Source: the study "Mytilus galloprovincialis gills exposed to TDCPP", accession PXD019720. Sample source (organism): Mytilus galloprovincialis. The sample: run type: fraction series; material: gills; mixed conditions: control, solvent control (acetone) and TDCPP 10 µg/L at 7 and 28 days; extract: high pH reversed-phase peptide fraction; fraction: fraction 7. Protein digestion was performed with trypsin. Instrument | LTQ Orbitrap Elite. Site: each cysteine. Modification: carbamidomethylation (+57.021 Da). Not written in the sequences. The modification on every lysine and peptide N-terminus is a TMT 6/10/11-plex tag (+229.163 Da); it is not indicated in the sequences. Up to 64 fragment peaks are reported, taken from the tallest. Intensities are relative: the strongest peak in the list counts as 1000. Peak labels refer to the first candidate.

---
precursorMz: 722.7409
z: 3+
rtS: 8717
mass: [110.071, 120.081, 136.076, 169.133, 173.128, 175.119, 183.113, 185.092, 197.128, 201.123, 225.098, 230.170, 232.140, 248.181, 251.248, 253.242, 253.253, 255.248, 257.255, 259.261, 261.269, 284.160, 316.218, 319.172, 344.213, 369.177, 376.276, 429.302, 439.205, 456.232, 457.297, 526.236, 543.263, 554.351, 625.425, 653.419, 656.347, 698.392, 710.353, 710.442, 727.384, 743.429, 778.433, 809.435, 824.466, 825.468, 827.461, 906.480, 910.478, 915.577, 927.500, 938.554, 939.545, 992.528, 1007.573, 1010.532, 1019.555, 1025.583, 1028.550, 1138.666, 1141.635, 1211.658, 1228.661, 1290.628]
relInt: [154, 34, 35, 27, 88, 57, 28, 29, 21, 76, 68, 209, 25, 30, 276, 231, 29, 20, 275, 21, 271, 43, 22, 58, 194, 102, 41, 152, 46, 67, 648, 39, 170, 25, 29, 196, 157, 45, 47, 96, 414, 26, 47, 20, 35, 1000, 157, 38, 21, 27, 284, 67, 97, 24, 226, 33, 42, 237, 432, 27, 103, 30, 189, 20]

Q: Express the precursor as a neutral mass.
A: 2165.201 Da, i.e. (m/z − 1.00728) × 3.

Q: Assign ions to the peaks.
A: 825.468 (b6) | 457.297 (b2) | 1028.550 (y10) | 727.384 (y7) | 927.500 (y9) | 1025.583 (b8) | 1007.573 (b8-H2O) | 230.170 (cleaved tag) | 653.419 (b4) | 344.213 (b1) | 1228.661 (y12) | 543.263 (y5) | 656.347 (y6) | 110.071 (imm. H) | 429.302 (a2) | 1141.635 (y11) | 369.177 (PVGD internal) | 710.442 (b5) | 173.128 (IS-CO internal) | 201.123 (IS internal) | 225.098 (SH internal) | 938.554 (b7) | 456.232 (y4) | 319.172 (y3) | 175.119 (y1) | 710.353 (y7-NH3) | 439.205 (y4-NH3) | 526.236 (y5-NH3) | 1010.532 (y10-H2O) | 625.425 (a4) | 183.113 (IS-H2O internal) | 169.133 (PV-CO internal) | 1138.666 (b9) | 232.140 (y2) | 554.351 (b3) | 316.218 (a1) | 197.128 (PV internal) | 910.478 (y9-NH3)

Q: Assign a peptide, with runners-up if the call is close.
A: NIPVGDISLTTVALSHSGR - 99%

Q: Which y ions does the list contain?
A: y1, y2, y3, y4, y5, y6, y7, y9, y10, y11 and y12.